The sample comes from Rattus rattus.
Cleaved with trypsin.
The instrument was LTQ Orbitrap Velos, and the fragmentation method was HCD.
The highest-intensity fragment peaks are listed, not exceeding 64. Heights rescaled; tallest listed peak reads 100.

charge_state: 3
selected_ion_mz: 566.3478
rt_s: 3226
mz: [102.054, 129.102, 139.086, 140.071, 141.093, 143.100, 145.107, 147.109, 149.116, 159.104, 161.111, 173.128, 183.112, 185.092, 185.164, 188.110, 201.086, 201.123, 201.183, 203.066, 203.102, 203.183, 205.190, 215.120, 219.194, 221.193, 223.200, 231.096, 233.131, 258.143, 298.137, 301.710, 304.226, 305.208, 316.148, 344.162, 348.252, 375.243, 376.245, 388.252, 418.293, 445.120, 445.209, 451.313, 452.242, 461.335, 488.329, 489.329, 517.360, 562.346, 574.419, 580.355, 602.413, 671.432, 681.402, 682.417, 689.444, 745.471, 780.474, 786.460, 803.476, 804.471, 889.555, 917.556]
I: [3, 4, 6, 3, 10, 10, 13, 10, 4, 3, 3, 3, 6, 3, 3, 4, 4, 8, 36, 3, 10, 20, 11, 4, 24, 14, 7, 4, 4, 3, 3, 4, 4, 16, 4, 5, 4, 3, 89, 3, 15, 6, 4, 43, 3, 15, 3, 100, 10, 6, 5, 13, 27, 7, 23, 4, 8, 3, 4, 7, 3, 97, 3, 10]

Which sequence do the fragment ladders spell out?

The precursor, m/z 566.3478 with charge state 3+, has neutral mass 1696.022 Da.

The y ladder begins at 19.018 (water plus a proton) and is read from the C-terminus:
y1 451.313: +432.295 = K(+304.21)
y2 580.355: +129.042 = E
y3 681.402: +101.047 = T
y4 780.474: +99.072 = V
From: last y ion; to: whole peptide (MH+); difference: 916.55 = a gap (residues unknown)

b-ion ladder, read starting at the N-terminus, from a single proton (1.007):
b1 376.245: +375.238 = A with the terminal +304.21
b2 489.329: +113.084 = L/I
b3 602.413: +113.084 = L/I
b4 689.444: +87.031 = S
b5 804.471: +115.027 = D
b6 917.556: +113.085 = L/I

Calculated mass 1696.023 Da; matched peptide [+304.2054]-ALLSDLVTEK[+304.2054]. The ladders do not distinguish L from I.

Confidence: very high, 99%
Peak identities: 102.05 (imm. E); 173.13 (internal LS-CO); 183.11 (internal LS-H2O); 201.12 (internal LS); 203.07 (internal SD); 203.10 (internal TE-CO); 231.10 (internal TE); 298.14 (internal LSD-H2O); 305.21 (intact tag); 316.15 (internal LSD); 348.25 (a1+); 376.25 (b1+); 451.31 (y1+); 461.34 (a2+); 489.33 (b2+); 562.35 (y2-H2O+); 574.42 (a3+); 580.36 (y2+); 602.41 (b3+); 671.43 (b4-H2O+); 681.40 (y3+); 682.42 (y3+ 13C); 689.44 (b4+); 780.47 (y4+); 786.46 (b5-H2O+); 804.47 (b5+); 889.56 (a6+); 917.56 (b6+)